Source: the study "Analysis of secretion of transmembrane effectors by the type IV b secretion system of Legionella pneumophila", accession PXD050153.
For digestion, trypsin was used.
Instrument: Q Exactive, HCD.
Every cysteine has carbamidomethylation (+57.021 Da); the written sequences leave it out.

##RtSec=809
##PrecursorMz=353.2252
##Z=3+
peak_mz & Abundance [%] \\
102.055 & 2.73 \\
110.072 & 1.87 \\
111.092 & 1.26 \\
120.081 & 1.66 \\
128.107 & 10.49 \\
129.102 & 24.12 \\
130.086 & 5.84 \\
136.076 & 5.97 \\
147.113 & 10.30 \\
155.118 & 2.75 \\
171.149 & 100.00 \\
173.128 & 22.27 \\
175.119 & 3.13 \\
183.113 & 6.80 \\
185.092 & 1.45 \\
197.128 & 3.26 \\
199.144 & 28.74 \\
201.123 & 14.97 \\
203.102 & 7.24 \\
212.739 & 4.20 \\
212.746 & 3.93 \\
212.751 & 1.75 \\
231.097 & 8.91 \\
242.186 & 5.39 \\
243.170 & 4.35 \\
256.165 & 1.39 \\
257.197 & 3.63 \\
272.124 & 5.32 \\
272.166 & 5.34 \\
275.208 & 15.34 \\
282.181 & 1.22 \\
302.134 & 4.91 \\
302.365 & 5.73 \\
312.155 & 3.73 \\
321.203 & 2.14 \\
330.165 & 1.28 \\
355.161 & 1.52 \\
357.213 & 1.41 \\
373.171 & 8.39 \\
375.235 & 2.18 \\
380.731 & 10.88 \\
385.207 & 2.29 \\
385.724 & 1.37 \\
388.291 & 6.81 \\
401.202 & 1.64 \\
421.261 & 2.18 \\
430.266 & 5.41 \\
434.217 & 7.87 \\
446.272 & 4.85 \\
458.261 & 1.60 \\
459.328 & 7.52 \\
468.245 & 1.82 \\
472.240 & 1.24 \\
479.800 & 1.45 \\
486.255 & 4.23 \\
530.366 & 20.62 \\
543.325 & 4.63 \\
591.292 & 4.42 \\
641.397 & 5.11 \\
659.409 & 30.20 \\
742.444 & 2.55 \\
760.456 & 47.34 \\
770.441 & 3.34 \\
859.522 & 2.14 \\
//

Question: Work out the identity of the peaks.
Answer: 147.113 [y1 +K], 275.208 [y2 +K], 388.291 [y3 +I], 459.328 [y4 +A], 530.366 [y5 +A], 659.409 [y6 +E], 760.456 [y7 +T], 380.731 [y7++], 859.522 [y8 +V], 430.266 [y8++], 479.800 [y9++ +V], 199.144 [b2 +VV], 129.102 [y1-H2O], 130.086 [y1-NH3], 257.197 [y2-H2O], 641.397 [y6-H2O], 321.203 [y6-H2O++], 742.444 [y7-H2O], 421.261 [y8-H2O++], 171.149 [a2], 173.128 [int. VT-CO], 183.113 [int. VT-H2O], 201.123 [int. VT], 203.102 [int. TE-CO], 231.097 [int. TE], 242.186 [int. IK], 256.165 [int. AAI], 272.124 [int. EAA], 302.134 [int. TEA], 312.155 [int. VTE-H2O], 330.165 [int. VTE], 373.171 [int. TEAA], 385.207 [int. EAAI], 401.202 [int. VTEA], 102.055 [imm E]

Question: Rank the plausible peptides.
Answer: VVVTEAAIKK (prob. 99%)

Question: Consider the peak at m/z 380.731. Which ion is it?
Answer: Identity of m/z 380.731: y7++ - the last 7 residues (TEAAIKK), charge 2+.

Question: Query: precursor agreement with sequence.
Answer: The calculated m/z is 353.2254, so the error is -0.5 ppm.